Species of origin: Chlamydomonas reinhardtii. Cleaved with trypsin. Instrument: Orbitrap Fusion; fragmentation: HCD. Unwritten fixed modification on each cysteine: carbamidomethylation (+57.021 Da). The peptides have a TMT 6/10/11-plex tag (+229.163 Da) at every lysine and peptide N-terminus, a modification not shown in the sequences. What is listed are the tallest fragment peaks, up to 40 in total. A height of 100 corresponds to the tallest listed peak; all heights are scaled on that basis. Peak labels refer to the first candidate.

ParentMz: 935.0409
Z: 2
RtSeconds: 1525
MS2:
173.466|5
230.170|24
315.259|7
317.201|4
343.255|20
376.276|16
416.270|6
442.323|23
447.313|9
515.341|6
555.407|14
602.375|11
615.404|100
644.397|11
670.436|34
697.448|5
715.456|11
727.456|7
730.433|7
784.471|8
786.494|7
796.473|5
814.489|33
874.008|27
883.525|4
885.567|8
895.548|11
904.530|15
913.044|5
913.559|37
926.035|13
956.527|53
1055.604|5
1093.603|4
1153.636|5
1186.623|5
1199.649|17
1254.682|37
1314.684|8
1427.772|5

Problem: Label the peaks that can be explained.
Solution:
230.170,whole tag
315.259,a1
343.255,b1
376.276,y1
442.323,b2
447.313,y2
555.407,b3
615.404,y4
670.436,b4
727.456,b5
730.433,y5
786.494,a6
796.473,b6-H2O
814.489,b6
885.567,a7
895.548,b7-H2O
913.559,b7
926.035,p-H2O^2
956.527,y7
1055.604,y8
1199.649,y10
1254.682,b10
1314.684,y11
1427.772,y12

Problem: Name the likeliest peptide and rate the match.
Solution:
  LVIDGSVPEDPAAK (99%)

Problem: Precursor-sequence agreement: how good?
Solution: Compared with the calculated m/z (935.0403), the error amounts to +0.6 ppm.

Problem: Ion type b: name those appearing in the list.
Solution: b1, b2, b3, b4, b5, b6, b7 and b10.

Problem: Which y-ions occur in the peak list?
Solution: y1, y2, y4, y5, y7, y8, y10, y11 and y12.